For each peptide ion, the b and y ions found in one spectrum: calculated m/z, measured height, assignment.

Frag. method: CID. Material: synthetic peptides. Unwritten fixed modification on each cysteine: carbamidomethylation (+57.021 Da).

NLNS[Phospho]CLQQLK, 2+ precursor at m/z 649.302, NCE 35
228.13,21 b2
260.20,28 y2
315.20,5 y5++
342.18,6 b3
388.26,39 y3
395.22,8 y6++
478.72,13 y7++
509.18,13 b4
516.31,42 y4
535.74,49 y8++
592.28,100 y9++
629.40,55 y5
669.21,2 b5
782.29,10 b6
789.43,32 y6
910.35,18 b7
956.43,37 y7
1038.41,23 b8
1070.47,46 y8
1151.49,26 b9
1183.55,1 y9

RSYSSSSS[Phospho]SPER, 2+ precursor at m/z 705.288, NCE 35
244.14,9 b2
304.16,2 y2
371.64,2 y6++
401.21,34 y3
407.20,3 b3
458.67,2 y8++
461.67,3 b8++
488.25,100 y4
494.24,6 b4
502.19,2 y9++
553.71,1 b10++
581.27,8 b5
583.72,3 y10++
618.23,10 b11++
627.24,8 y11++
668.30,9 b6
742.28,1 y6
755.33,8 b7
829.31,5 y7
916.34,2 y8
922.33,3 b8
1003.37,4 y9
1009.36,3 b9
1166.44,13 y10
1235.46,9 b11
1253.47,3 y11

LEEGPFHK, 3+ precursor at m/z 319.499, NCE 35
147.11,11 y1
216.12,7 y3++
243.13,49 b2
264.65,4 y4++
284.17,11 y2
293.16,29 y5++
357.68,69 y6++
372.18,7 b3
405.69,7 b7++
422.20,100 y7++
429.20,11 b4
431.24,9 y3
585.31,4 y5

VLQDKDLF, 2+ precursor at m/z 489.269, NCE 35
166.09,27 y1
213.16,39 b2
261.65,4 y4++
279.17,4 y2
341.22,12 b3
383.19,57 y6++
394.20,6 y3
406.73,10 b7++
439.73,31 y7++
456.25,6 b4
584.34,2 b5
637.32,27 y5
699.37,6 b6
765.38,100 y6
812.45,75 b7
878.46,4 y7

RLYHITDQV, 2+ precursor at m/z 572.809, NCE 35
246.14,8 y2
270.19,4 b2
285.66,3 b4++
342.20,5 b5++
356.68,7 y6++
361.17,6 y3
392.73,6 b6++
433.26,10 b3
438.22,5 y7++
450.24,38 b7++
462.22,12 y4
494.76,1 y8++
514.27,100 b8++
683.40,50 b5
712.36,8 y6
784.45,15 b6
875.43,2 y7
899.47,28 b7

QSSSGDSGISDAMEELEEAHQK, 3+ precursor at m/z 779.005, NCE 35
275.17,4 y2
303.13,3 b3
390.16,3 b4
412.23,15 y3
427.72,3 y7++
447.18,2 b5
483.27,11 y4
492.24,4 y8++
556.76,8 y9++
562.21,8 b6
612.31,8 y5
622.28,5 y10++
649.24,9 b7
657.80,16 y11++
706.26,3 b8
715.32,15 y12++
741.35,40 y6
758.83,83 y13++
815.37,12 y14++
819.35,2 b9
843.89,70 y15++
854.44,9 y7
887.40,100 y16++
944.92,38 y17++
973.43,68 y18++
983.48,12 y8
1016.94,27 y19++
1030.92,5 b20++
1060.46,49 y20++
1092.44,1 b12
1094.95,3 b21++
1103.97,10 y21++
1112.52,6 y9
1243.56,4 y10
1314.60,2 y11
1352.53,2 b14
1429.63,2 y12
1481.57,1 b15

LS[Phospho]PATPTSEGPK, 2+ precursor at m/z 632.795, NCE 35
281.09,14 b2
301.19,5 y3
449.18,8 b4
492.75,63 y10++
517.26,2 y5
550.23,16 b5
576.25,11 y11++
618.31,1 y6
715.36,100 y7
816.41,19 y8
887.45,3 y9
984.50,32 y10

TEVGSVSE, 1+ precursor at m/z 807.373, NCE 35
235.09,3 y2
330.17,5 b3
334.16,2 y3
387.19,7 b4
421.19,5 y4
474.22,21 b5
478.21,21 y5
573.29,100 b6
577.28,100 y6
660.32,28 b7

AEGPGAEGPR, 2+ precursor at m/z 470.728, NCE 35
201.09,14 b2
258.11,5 b3
272.17,2 y2
329.19,11 y3
342.18,20 y7++
370.69,100 y8++
412.18,3 b5
435.21,4 y9++
458.24,12 y4
483.22,4 b6
529.27,4 y5
586.29,4 y6
612.26,5 b7
683.35,11 y7
740.37,39 y8

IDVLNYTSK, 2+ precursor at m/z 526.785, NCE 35
229.12,37 b2
234.14,5 y2
328.19,30 b3
335.19,9 y3
412.73,20 y7++
441.27,12 b4
498.26,14 y4
555.31,5 b5
612.30,62 y5
718.38,3 b6
725.38,75 y6
819.42,3 b7
824.45,100 y7
939.48,23 y8